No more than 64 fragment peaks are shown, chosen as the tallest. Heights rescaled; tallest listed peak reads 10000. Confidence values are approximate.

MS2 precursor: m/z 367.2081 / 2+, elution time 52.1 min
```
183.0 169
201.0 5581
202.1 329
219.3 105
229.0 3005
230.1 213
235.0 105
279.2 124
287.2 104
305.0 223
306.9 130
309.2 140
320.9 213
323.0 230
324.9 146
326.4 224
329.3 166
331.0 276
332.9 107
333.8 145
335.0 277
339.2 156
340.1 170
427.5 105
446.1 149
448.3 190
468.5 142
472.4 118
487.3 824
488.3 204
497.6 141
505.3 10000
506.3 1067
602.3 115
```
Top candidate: DIGTKSL - 80% / EVGTKSL - 20%
Neutral mass: 732.402 Da
Assigned peaks (first sequence):
  505.3 y5
  229.0 b2
  201.0 a2
  487.3 y5-H2O or a5
  506.3 y5 M+1

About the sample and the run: The sample analysed here came from Schizosaccharomyces pombe OY26. Sample details: strain: oy26; material: whole cell lysate; extract: in-gel digest with AspN. Digest: Asp-N. MS2 spectra: CID, acquired on LTQ Orbitrap Elite. Fragment m/z values are accurate only to about 0.5.